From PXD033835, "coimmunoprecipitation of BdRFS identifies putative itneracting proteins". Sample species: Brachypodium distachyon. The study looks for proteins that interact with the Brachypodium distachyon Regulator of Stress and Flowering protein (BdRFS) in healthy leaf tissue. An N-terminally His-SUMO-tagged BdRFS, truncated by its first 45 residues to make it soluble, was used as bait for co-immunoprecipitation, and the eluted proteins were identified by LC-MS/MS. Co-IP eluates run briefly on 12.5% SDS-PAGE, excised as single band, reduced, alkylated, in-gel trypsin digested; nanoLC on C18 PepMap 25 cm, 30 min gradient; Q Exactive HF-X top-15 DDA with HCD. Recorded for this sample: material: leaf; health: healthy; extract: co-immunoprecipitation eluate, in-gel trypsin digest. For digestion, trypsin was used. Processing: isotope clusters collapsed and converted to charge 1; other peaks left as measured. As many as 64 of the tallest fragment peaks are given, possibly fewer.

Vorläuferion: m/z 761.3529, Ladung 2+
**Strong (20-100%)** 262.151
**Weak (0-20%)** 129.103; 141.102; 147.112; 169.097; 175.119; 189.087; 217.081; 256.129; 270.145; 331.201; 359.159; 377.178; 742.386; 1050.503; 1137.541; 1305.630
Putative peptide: SEPASPISEPSSPSK + a sodium ion in place of a proton (+21.982 Da) (site open)
P(correct): 0.40
Other contenders: something unlisted, 0.60
Measured neutral mass: 1520.691 Da
Fragment ions:
129.103	y1-H2O
147.112	y1
189.087	a2
217.081	b2
331.201	y3
377.178	y7^2
1050.503	y10
1137.541	y11
1305.630	y13